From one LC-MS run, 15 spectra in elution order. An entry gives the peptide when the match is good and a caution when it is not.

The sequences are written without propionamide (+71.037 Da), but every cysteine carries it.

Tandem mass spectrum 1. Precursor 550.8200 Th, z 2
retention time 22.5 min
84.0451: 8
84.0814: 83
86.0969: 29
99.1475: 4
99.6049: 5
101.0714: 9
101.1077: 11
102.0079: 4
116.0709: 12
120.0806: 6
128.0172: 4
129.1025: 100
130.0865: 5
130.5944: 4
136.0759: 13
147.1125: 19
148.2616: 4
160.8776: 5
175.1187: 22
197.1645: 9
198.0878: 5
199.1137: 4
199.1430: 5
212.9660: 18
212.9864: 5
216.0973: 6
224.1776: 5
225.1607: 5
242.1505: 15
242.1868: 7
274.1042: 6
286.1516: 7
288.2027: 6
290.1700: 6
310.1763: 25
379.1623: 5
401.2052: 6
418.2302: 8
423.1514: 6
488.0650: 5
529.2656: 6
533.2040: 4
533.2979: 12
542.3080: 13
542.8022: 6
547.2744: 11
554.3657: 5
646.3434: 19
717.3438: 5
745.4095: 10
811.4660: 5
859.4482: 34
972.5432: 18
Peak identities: y1 +K at 147.1125 | y2 +E[+14.0157] at 290.1700 | y3 +Q at 418.2302 | y4 +E at 547.2744 | y5 +V at 646.3434 | y6 +V at 745.4095 | y7 +N at 859.4482 | y8 +L at 972.5432 | b2 +KL at 242.1868 | b5 +NVV at 554.3657 | b7 +EQ at 811.4660 | y1-H2O at 129.1025 | y1-NH3 at 130.0865 | y3-NH3 at 401.2052 | y4-H2O at 529.2656 | b2-H2O at 224.1776 | b2-NH3 at 225.1607 | a1 at 101.1077 | precursor-NH3^2 at 542.3080 | Imm-E-H2O at 84.0451 | Imm-K-NH3 at 84.0814 | Imm-L/I at 86.0969 | Imm-Q at 101.0714
Likeliest peptide: KLNVVEQE[+14.0157]K (confidence 90%)
Bonds covered: 8 of 8 | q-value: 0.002

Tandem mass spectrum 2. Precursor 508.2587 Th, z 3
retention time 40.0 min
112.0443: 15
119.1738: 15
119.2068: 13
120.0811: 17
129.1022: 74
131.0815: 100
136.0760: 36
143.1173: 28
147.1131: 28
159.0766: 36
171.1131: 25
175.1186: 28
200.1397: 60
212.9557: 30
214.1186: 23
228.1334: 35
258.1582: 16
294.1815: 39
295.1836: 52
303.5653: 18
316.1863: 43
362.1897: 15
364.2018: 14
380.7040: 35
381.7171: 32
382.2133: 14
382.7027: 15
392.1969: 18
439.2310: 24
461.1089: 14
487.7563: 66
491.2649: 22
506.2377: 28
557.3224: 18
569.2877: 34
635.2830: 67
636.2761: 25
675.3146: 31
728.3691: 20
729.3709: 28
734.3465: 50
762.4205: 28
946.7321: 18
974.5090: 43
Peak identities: y1 +K at 147.1131 | y6 at 762.4205 | y6^2 at 381.7171 | y7^2 +N[+0.9840] at 439.2310 | y8 +P at 974.5090 | y8^2 at 487.7563 | y9^2 +Y at 569.2877 | b2 +SA at 159.0766 | y1-H2O at 129.1022 | a2 at 131.0815 | Imm-F at 120.0811 | Imm-Y at 136.0760
Likeliest peptide: SANIYPN[+0.9840]FRPNTK (confidence 98%)
Bonds covered: 6 of 12 | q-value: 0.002

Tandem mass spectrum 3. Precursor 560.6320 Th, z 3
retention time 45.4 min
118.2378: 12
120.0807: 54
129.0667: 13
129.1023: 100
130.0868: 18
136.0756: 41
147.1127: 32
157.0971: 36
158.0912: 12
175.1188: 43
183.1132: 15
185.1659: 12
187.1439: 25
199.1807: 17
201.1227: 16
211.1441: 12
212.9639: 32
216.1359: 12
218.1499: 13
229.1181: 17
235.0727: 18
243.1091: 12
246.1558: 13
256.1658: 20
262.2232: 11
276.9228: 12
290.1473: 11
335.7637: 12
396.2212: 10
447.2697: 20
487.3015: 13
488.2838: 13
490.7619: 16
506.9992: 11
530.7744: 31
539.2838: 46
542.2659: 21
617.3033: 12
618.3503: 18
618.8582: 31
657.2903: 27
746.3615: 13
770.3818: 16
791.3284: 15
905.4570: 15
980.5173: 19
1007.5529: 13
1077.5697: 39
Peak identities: y1 +K at 147.1127 | y5 at 542.2659 | y6 +N[+0.9840] at 657.2903 | y7 +I at 770.3818 | y9 +PI at 980.5173 | y9^2 at 490.7619 | y10 +P at 1077.5697 | y10^2 at 539.2838 | b2 +GV at 157.0971 | b3 +V at 256.1658 | y1-NH3 at 130.0868 | y2-H2O at 216.1359 | y10-NH3^2 at 530.7744 | a2 at 129.1023 | int. LS-H2O at 183.1132 | int. LS at 201.1227 | int. PI at 211.1441 | int. IN[+0.9840] at 229.1181 | int. SM[+15.9949] at 235.0727
Likeliest peptide: GVVLSM[+15.9949]PPIIN[+0.9840]GNHSK (confidence 98%)
Bonds covered: 8 of 15 | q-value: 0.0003

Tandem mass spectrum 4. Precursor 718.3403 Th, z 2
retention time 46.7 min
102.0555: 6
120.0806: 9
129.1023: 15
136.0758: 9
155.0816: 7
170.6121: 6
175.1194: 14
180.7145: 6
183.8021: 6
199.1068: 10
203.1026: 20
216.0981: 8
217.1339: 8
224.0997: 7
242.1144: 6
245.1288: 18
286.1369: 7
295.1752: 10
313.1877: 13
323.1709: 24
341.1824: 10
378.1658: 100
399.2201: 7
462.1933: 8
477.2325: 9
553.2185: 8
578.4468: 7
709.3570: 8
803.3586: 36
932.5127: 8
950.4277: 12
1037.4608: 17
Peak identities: y1 +R at 175.1194 | y9 at 803.3586 | y10 +F at 950.4277 | y11 +S at 1037.4608 | b2 +TP at 199.1068 | b3 +S at 286.1369 | b4 +L at 399.2201 | int. PGS-H2O at 224.0997 | int. PGS at 242.1144 | Imm-F at 120.0806
Likeliest peptide: TPSLSFPGSSDGGAR (confidence 90%)
Bonds covered: 6 of 14 | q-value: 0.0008

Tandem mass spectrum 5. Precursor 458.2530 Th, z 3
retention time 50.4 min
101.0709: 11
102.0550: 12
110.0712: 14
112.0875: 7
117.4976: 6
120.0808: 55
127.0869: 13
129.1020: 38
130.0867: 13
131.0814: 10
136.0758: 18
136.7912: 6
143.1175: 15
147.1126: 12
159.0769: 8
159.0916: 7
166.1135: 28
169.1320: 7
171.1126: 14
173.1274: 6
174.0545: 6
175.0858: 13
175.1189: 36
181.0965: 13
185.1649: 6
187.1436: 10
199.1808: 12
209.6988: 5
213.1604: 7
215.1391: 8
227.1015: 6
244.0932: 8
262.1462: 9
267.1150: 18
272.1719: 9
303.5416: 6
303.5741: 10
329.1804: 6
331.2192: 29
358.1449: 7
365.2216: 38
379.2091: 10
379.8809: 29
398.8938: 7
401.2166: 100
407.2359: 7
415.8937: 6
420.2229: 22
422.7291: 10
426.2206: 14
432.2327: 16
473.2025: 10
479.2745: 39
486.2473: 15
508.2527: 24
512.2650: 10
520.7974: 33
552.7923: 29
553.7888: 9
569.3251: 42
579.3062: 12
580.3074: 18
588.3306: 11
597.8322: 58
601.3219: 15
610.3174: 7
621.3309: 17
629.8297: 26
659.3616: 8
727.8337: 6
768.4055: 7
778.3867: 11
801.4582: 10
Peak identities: y1 +R at 175.1189 | y2 +R at 331.2192 | y2^2 at 166.1135 | y6^2 at 365.2216 | y7^2 +D at 422.7291 | y8^2 +L at 479.2745 | y9^2 +M[+15.9949] at 552.7923 | y10^2 +P at 601.3219 | y10^3 at 401.2166 | y11^2 +G at 629.8297 | y11^3 at 420.2229 | b2 +LG at 171.1126 | y9-CH4SO^2 at 520.7974 | y10-CH4SO^2 at 569.3251 | y11-CH4SO^2 at 597.8322 | a2 at 143.1175 | int. PM[+15.9949]LD at 473.2025 | Imm-R-NH3 at 112.0875
Likeliest peptide: LGPM[+15.9949]LDVLADRR isolated at M+1 (confidence 99%)
Bonds covered: 8 of 11 | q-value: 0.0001

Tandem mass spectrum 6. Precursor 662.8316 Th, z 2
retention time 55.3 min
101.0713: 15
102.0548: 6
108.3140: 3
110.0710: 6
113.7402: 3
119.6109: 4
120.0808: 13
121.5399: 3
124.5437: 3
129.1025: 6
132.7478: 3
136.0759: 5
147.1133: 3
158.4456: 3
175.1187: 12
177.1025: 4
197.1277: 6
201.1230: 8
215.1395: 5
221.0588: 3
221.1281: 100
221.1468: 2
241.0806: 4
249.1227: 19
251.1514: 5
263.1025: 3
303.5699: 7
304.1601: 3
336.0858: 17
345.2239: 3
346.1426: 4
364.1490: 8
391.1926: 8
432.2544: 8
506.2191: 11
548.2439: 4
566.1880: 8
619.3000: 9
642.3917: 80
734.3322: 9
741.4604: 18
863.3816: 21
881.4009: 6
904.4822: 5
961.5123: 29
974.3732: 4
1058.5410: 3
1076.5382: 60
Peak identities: y1 +R at 175.1187 | y3 +GI at 345.2239 | y4 +S at 432.2544 | y6 +PI at 642.3917 | y7 +V at 741.4604 | y8 +M[+31.9898] at 904.4822 | y9 +G at 961.5123 | y10 +D at 1076.5382 | b2 +TF at 249.1227 | b3 +D at 364.1490 | b3-H2O at 346.1426 | b5-H2O at 566.1880 | a2 at 221.1281 | int. VP at 197.1277 | int. IS at 201.1230 | int. GM[+31.9898] at 221.0588 | int. FD at 263.1025 | int. DGM[+31.9898] at 336.0858 | Imm-F at 120.0808
Likeliest peptide: TFDGM[+31.9898]VPISGIR (confidence 90%)
Bonds covered: 8 of 11 | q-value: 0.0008

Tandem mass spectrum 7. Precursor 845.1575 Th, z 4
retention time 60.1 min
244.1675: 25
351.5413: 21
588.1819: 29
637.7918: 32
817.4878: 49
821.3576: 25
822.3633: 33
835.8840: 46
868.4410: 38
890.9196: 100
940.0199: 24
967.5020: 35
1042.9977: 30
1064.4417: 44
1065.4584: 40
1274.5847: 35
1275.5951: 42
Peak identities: y7 at 821.3576 | y9 +NE at 1064.4417 | y11 +PL at 1274.5847 | y11^2 at 637.7918 | y16^2 at 890.9196 | b9 at 868.4410 | b10 +V at 967.5020 | y7 M+1 at 822.3633 | y11 M+1 at 1275.5951
Likeliest peptide: APPSSIESVVQSDTPTPPPSQPLNETAEEESR isolated at M+1 (confidence 60%)

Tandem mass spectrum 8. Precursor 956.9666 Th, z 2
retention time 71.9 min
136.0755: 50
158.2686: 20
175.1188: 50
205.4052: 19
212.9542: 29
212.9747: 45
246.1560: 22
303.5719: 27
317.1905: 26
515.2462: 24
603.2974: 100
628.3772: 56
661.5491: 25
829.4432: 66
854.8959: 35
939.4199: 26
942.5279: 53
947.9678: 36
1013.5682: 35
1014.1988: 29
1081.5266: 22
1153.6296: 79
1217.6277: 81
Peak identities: y1 +R at 175.1188 | y2 +A at 246.1560 | y3 +A at 317.1905 | y6 +PLT at 628.3772 | y8 +SN at 829.4432 | y9 +L at 942.5279 | y10 +A at 1013.5682 | y12 +GM[+15.9949] at 1217.6277 | y12-CH4SO at 1153.6296 | precursor-NH3^2 at 947.9678 | Imm-Y at 136.0755
Likeliest peptide: YGMTEIGM[+15.9949]ALSNPLTAAR isolated at M+1 (confidence 90%)
Bonds covered: 8 of 17 | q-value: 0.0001

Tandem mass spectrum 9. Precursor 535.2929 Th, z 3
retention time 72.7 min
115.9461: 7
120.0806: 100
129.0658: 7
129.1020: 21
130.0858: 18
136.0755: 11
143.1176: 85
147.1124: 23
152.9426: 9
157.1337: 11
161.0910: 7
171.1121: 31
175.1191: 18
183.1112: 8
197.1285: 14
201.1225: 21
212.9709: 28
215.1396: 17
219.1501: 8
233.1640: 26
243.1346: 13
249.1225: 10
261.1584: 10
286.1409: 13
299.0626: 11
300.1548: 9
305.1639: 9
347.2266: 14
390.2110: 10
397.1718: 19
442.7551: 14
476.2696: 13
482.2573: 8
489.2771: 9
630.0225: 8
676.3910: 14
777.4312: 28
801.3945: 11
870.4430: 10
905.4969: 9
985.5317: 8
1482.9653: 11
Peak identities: y1 +K at 147.1124 | y3 +SI at 347.2266 | y4 +E at 476.2696 | y6 +SI at 676.3910 | y7 +T at 777.4312 | y8 +Q at 905.4969 | b2 +GI at 171.1121 | b3 +E at 300.1548 | y1-H2O at 129.1020 | y1-NH3 at 130.0858 | a2 at 143.1176 | int. LGD at 286.1409
Likeliest peptide: GIELGDIQTSIESIK isolated at M+1 (confidence 99%)
Bonds covered: 8 of 14 | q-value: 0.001

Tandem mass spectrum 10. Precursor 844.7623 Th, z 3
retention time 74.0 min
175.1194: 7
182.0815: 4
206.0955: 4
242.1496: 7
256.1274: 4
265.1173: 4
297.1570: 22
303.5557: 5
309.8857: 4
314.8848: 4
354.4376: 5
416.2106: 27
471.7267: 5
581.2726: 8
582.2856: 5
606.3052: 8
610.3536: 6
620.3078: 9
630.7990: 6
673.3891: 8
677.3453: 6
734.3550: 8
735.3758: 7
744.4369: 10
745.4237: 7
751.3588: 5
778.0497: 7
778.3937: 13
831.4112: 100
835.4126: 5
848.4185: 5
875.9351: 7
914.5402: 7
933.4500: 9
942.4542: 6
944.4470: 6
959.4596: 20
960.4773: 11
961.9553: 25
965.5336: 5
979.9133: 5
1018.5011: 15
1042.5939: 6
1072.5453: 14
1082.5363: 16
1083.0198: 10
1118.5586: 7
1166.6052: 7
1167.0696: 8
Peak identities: y1 +R at 175.1194 | y6 at 606.3052 | y7 +A at 677.3453 | y8 +G at 734.3550 | y9 +P at 831.4112 | y9^2 at 416.2106 | y10 +Q at 959.4596 | y11 +L at 1072.5453 | y18^2 at 933.4500 | y19^2 +G at 961.9553 | y20^2 +L at 1018.5011 | y21^2 +Q at 1082.5363 | y23^3 +PA at 778.0497 | b6 at 610.3536 | y10-NH3 at 942.4542 | y10-NH3^2 at 471.7267 | int. QL at 242.1496 | int. SPA at 256.1274 | int. PAQ at 297.1570
Likeliest peptide: LSPAQLGDICVGNVLQPGAGATMAR, carrying a sodium ion in place of a proton (+21.982 Da) at an undetermined site (confidence 40%)

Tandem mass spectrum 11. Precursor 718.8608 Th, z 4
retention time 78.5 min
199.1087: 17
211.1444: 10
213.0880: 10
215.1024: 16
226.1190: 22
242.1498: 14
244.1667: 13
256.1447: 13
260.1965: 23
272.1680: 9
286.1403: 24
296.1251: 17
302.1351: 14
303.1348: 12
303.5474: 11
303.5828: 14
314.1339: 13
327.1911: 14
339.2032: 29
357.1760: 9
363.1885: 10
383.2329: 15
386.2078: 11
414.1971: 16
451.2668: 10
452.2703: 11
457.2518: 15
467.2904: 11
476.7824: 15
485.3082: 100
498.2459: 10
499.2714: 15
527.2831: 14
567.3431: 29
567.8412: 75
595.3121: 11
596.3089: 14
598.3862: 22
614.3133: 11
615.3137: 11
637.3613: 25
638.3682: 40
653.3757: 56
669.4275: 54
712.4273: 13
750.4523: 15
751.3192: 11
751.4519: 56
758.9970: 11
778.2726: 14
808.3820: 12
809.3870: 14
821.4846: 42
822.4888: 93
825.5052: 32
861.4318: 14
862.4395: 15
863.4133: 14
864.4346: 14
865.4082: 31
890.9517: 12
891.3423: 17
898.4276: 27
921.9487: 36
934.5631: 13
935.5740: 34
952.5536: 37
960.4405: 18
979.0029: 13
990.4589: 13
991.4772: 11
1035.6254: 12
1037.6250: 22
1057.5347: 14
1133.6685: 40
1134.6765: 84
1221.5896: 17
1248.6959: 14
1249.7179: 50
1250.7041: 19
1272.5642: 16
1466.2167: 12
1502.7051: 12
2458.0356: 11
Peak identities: y2 +LK at 260.1965 | y4 +PQ at 485.3082 | y5 +L at 598.3862 | y6 +A at 669.4275 | y8 +PW at 952.5536 | y8^2 at 476.7824 | y14^2 at 865.4082 | y15^2 +L at 921.9487 | y18^2 +ASI at 1057.5347 | b3 +LGD at 286.1403 | b4 +A at 357.1760 | b5 +G at 414.1971 | b6 +I at 527.2831 | b7 +S at 614.3133 | b19^2 at 960.4405 | b7-H2O at 596.3089 | b11-H2O at 898.4276 | int. AGI at 242.1498 | int. LPQ at 339.2032 | b7 M+1 at 615.3137
Likeliest peptide: LGDAGISGSASILEDRDM[+15.9949]DPWALPQLK isolated at M+1 (confidence 99%)
Bonds covered: 13 of 26 | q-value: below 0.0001

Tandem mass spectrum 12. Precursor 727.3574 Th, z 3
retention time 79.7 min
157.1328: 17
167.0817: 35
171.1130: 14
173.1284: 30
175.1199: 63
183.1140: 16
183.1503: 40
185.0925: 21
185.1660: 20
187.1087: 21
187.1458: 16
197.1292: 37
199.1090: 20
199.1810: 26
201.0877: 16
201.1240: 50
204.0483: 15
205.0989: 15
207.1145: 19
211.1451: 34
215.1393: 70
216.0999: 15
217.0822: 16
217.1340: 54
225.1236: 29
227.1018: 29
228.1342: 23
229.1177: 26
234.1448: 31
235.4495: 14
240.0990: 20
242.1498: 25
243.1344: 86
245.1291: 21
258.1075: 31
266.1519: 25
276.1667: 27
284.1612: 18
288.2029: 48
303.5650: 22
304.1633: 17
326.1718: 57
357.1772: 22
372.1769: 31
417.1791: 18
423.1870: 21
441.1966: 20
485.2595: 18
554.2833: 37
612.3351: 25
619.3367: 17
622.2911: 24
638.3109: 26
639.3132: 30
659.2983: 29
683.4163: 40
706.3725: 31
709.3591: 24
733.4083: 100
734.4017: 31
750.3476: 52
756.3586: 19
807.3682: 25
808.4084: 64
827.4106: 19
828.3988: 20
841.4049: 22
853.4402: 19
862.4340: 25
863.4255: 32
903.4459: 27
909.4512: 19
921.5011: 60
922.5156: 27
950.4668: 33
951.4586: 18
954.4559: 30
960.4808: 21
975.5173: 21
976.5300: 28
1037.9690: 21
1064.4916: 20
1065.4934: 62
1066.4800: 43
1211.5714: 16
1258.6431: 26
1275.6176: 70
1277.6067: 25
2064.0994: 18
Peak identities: y2 +SK at 234.1448 | y5 +QEM at 622.2911 | y6 +Q at 750.3476 | y7 +L at 863.4255 | y8 +S at 950.4668 | y9 +D at 1065.4934 | y11 +PL at 1275.6176 | y11^2 at 638.3109 | b2 +IE at 243.1344 | b3 +E at 372.1769 | b4 +L at 485.2595 | b5 +C at 659.2983 | b6 +P at 756.3586 | b7 +F at 903.4459 | b2-H2O at 225.1236 | a2 at 215.1393 | int. PLD at 326.1718 | int. ELC at 417.1791
Likeliest peptide: IEELCPFPLDSLQQEMSK isolated at M+2 (confidence 99%)
Bonds covered: 12 of 17 | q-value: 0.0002

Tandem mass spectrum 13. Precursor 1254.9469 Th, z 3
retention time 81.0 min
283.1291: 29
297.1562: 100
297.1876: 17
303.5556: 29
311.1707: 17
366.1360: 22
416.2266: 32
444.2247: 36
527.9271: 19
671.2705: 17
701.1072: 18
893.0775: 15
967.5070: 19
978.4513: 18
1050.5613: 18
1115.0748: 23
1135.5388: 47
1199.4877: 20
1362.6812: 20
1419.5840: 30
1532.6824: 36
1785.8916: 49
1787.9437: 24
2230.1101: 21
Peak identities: y2 +TY at 283.1291 | y9 at 1135.5388 | y11 +QV at 1362.6812 | y16 at 1785.8916 | y20^2 at 1115.0748 | b15 at 1419.5840 | b16 +I at 1532.6824 | b8-NH3 at 671.2705 | int. PQA at 297.1562 | int. PAAA at 311.1707 | int. PQAF at 444.2247
Likeliest peptide: NAAAAAAM[+15.9949]YGGYAGYIPQAFPAAAIQVPIHDVYQTY isolated at M+2 (confidence 60%)

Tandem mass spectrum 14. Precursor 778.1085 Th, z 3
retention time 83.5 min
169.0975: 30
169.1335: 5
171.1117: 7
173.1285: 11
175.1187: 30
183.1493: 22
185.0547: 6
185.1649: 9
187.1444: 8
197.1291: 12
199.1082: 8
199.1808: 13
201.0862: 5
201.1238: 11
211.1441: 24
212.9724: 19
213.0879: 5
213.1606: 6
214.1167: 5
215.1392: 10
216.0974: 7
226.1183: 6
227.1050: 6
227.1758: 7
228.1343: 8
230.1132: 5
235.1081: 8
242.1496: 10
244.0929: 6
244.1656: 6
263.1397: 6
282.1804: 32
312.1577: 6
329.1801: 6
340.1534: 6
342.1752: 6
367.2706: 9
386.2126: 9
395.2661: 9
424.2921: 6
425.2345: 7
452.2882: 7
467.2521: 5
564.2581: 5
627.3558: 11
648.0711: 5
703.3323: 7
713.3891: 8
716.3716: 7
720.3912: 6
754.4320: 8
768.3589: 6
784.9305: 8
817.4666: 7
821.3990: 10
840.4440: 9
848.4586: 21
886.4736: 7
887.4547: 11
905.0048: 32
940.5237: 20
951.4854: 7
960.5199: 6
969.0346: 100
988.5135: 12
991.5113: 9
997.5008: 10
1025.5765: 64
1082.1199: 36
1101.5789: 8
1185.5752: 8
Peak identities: y1 +R at 175.1187 | y14^2 at 848.4586 | y15^2 +L at 905.0048 | y16^2 +A at 940.5237 | y17^2 +G at 969.0346 | y18^2 +L at 1025.5765 | y19^2 +L at 1082.1199 | b2 +AP at 169.0975 | b3 +L at 282.1804 | b4 +L at 395.2661 | b5 +G at 452.2882 | y17-NH3^2 at 960.5199 | a4 at 367.2706 | a5 at 424.2921 | int. PV-CO at 169.1335 | int. LG at 171.1117 | int. LS-CO at 173.1285 | int. PL-CO at 183.1493 | int. TL-CO at 187.1444 | int. PV at 197.1291 | int. LL-CO at 199.1808 | int. LS at 201.1238 | int. PL at 211.1441 | int. TL at 215.1392 | int. LL at 227.1758 | int. QT at 230.1132 | int. AY at 235.1081 | int. LQ at 242.1496
Likeliest peptide: APLLGALQTLLSRPVTYQAYR isolated at M+1 (confidence 90%)
Bonds covered: 7 of 20 | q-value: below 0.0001

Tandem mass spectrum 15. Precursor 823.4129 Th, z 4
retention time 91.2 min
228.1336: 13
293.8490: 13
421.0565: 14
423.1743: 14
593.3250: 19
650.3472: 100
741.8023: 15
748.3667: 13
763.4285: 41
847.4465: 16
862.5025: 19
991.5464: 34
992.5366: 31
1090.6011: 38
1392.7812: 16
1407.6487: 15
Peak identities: y5 at 593.3250 | y6 +G at 650.3472 | y7 +L at 763.4285 | y8 +V at 862.5025 | y9 +E at 991.5464 | y10 +V at 1090.6011 | b3 +M[+15.9949]FQ at 423.1743 | int. VQ at 228.1336
Likeliest peptide: M[+15.9949]FQSTAGSGGVQEDALMAVSTLVEVLGGEFLK isolated at M+3 (confidence 50%); or MFQSTAGSGGVQEDALM[+15.9949]AVSTLVEVLGGEFLK isolated at M+3 (confidence 10%)
The fragments leave the site open.

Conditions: The specimen is from Bos taurus. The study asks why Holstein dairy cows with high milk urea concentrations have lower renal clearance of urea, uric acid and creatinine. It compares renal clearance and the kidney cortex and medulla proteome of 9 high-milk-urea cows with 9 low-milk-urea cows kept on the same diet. Sample conditions: strain: German Holstein; material: kidney cortex and medulla; medium: total mixed ration, 15% crude protein. Protease used: trypsin. Mass spectrometer: Q Exactive HF.